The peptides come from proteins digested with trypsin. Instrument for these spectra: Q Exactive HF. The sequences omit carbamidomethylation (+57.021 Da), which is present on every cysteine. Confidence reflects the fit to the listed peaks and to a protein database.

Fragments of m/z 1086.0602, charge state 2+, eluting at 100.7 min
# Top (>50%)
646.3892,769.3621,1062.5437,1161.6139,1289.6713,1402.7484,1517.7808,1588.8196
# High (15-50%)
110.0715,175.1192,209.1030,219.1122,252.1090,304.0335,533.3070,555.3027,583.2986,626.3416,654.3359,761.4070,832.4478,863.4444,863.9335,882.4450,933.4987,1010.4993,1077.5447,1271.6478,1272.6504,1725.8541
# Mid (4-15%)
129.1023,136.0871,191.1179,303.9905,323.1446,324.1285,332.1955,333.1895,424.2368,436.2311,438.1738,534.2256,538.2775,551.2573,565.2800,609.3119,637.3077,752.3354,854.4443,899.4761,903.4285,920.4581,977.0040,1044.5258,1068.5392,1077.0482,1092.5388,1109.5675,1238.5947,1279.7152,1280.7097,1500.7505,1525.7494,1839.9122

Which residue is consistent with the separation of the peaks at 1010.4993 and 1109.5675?
Spacing 99.0682 -> valine (V), residue mass 99.0684.

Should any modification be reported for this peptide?
Nope.

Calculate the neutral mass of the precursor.
A neutral mass of 2170.106 Da follows from (m/z − 1.00728) × 2.

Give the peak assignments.
y1 175.1192; y3 333.1895; y5 533.3070; y6 646.3892; y7 761.4070; y8 832.4478; y9 933.4987; y10 1062.5437; y11 1161.6139; y12 1289.6713; y13 1402.7484; y14 1517.7808; y15 1588.8196; y16++ 863.4444; y17 1839.9122; y17++ 920.4581; y18++ 977.0040; b2 219.1122; b3 332.1955; b5 583.2986; b6 654.3359; b7 769.3621; b8 882.4450; b9 1010.4993; b10 1109.5675; b11 1238.5947; b14 1525.7494; b16 1725.8541; y10-H2O 1044.5258; y12-H2O 1271.6478; y12-NH3 1272.6504; y14-NH3 1500.7505; y16-H2O++ 854.4443; b5-H2O 565.2800; b6-NH3 637.3077; b7-NH3 752.3354; b10-NH3 1092.5388; a2 191.1179; a5 555.3027; a6 626.3416; parent-H2O++ 1077.0482; parent-NH3++ 1077.5447; internal HA 209.1030; internal NH 252.1090; internal NHA 323.1446; internal HAD 324.1285; internal LNHA 436.2311; internal NHAD 438.1738; Imm-H 110.0715

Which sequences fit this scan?
AFLNHADIQVETADISLSAR (confidence 99%)

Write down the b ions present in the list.
b2, b3, b5, b6, b7, b8, b9, b10, b11, b14 and b16.